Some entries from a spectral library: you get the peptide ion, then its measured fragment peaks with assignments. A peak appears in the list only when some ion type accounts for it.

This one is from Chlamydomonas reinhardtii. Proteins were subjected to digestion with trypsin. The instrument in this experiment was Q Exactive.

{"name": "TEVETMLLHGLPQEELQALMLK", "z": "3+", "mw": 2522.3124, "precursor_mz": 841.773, "Mz": [391.235,421.253,459.214,556.276,703.419,776.390,803.935,804.384,816.502,835.783,1211.638,1224.625,1299.702,2065.111,2194.154,2293.239], "intensity": [6,6,7,8,12,6,11,7,14,8,5,25,100,26,35,50], "annotation": ["y3","internal LLHG","b4","b10++","y6","a7","y14++","b7","y7","precursor-H2O+++","y21++","b11","y11","y18","y19","y20"]}
Confidence: 0.99

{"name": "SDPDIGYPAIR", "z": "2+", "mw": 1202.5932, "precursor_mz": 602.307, "Mz": [310.176,456.295,501.271,528.231,619.351,676.374,789.456,845.370,904.481,1001.554], "intensity": [11,20,61,14,9,100,22,6,7,6], "annotation": ["y5++","y4","y9++","b5","y5","y6","y7","b8","y8","y9"]}
Confidence: 0.99

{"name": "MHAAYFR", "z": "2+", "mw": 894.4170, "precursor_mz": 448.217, "Mz": [269.109,340.143,382.695,453.216,467.241,485.249,556.280,627.325,764.386], "intensity": [15,2,10,4,6,12,7,100,22], "annotation": ["b2","b3","y6++","internal AAYF","y3-H2O","y3","y4","y5","y6"]}
Confidence: 0.98